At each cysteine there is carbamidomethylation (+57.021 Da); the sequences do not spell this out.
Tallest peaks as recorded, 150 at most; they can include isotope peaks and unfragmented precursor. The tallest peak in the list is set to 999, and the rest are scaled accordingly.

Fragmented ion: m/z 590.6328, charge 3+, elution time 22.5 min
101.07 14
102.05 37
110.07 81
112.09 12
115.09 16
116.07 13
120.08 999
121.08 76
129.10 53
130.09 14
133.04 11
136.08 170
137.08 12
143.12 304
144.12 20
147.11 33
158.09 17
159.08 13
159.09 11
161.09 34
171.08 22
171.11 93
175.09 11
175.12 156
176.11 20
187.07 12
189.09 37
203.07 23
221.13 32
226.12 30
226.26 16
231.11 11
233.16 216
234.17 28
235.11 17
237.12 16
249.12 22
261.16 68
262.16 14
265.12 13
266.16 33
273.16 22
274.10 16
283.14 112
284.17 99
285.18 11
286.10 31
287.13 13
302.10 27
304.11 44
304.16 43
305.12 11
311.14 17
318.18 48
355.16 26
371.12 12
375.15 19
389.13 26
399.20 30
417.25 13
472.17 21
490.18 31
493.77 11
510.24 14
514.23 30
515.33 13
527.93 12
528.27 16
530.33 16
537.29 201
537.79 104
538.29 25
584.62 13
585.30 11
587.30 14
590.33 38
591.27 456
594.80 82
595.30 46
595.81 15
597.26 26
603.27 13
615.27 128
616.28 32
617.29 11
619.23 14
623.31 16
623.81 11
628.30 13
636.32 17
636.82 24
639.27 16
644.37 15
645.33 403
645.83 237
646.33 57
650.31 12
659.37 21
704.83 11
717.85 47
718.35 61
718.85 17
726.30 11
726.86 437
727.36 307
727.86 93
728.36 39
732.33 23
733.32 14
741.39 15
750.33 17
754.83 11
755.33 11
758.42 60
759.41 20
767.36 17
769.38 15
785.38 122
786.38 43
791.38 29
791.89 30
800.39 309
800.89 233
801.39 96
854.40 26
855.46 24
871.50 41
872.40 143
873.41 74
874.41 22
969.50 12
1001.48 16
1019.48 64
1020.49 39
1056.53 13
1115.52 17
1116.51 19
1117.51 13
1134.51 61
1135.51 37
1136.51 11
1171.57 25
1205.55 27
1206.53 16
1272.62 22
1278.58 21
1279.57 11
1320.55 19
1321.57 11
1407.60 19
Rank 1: GLFYTDSNGREILER
Confidence in the match: 99%
PTMs: none; Chemical formula: C77H120N22O26; Calculated mass: 1768.8744 Da; Mass error: +1.2 ppm; Share of listed intensity explained: 62%; Bonds covered: 11 of 14; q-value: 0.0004
Annotated peaks: 102.05: E immonium | 112.09: R-NH3 immonium | 120.08: F immonium | 121.08: F immonium iso1 | 136.08: Y immonium | 137.08: Y immonium iso1 | 143.12: a2+ | 144.12: a2+ iso1 | 158.09: y1-NH3+ | 171.11: b2+ | 175.12: y1+ | 203.07: internal-DS | 237.12: internal-YT-CO | 265.12: internal-YT | 283.14: internal-FY-CO | 286.10: internal-TDS-H2O | 287.13: y2-NH3+ | 304.11: internal-TDS | 304.16: y2+ | 305.12: internal-TDS iso1 | 311.14: internal-FY | 318.18: b3+ | 417.25: y3+ | 493.77: y8++ | 530.33: y4+ | 537.29: y9++ | 537.79: y9++ iso1 | 538.29: y9++ iso2 | 584.62: precursor-H2O+++ | 594.80: y10++ | 595.30: y10++ iso1 | 595.81: y10++ iso2 | 636.32: y11-H2O++ | 636.82: y11-NH3++ | 645.33: y11++ | 645.83: y11++ iso1 | 646.33: y11++ iso2 | 659.37: y5+ | 717.85: y12-H2O++ | 718.35: y12-NH3++ | 718.85: y12-NH3++ iso1 | 726.86: y12++ | 727.36: y12++ iso1 | 727.86: y12++ iso2 | 791.38: y13-H2O++ | 791.89: y13-H2O++ iso1 | 800.39: y13++ | 800.89: y13++ iso1 | 801.39: y13++ iso2 | 969.50: y8-NH3+ | 1056.53: y9-NH3+ | 1171.57: y10-NH3+ | 1272.62: y11-NH3+
Probably mixed in: IFTSDADFSGITDDHK (3+), giving 147.11: y1+ | 261.16: b2+ | 284.17: y2+ | 399.20: y3+ | 514.23: y4+ | 615.27: y5+ | 728.36: y6+ | 750.33: b7+ | 785.38: y7+ | 1019.48: y9+ | 1134.51: y10+ | 1205.55: y11+ | 1407.60: y13+

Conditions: Proteins were proteolysed with trypsin. Tandem mass spectra were obtained on Orbitrap Exploris 480.